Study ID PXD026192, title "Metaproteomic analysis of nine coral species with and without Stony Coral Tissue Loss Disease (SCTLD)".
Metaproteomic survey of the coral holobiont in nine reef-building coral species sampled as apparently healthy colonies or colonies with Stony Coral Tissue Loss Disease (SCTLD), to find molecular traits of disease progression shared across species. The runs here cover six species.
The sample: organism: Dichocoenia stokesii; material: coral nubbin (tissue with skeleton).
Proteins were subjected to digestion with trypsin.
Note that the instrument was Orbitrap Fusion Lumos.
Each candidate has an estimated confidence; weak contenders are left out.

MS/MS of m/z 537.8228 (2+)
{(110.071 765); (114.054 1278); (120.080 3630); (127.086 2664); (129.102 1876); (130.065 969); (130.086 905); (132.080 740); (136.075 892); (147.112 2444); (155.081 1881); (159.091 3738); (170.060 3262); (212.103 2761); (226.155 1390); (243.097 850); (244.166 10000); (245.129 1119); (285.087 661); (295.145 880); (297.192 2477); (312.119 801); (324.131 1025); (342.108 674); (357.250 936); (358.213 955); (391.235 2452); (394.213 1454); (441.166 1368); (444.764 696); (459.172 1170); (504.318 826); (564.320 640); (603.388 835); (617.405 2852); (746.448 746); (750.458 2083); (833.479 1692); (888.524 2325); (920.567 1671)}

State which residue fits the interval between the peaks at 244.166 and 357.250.
Gap 113.084: leucine or isoleucine (L/I), residue mass 113.084.

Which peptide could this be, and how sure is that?
GPGLFFVLPK - firm

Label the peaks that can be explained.
ion	m/z
Imm-F	120.080
a(2)+	127.086
y(1)-H2O+	129.102
y(1)-NH3+	130.086
y(1)+	147.112
b(2)+	155.081
b(3)+	212.103
y(2)-H2O+	226.155
y(2)+	244.166
internal-FF	295.145
y(3)+	357.250
internal-FFV	394.213
y(5)+	603.388
y(6)+	750.458
y(8)+	920.567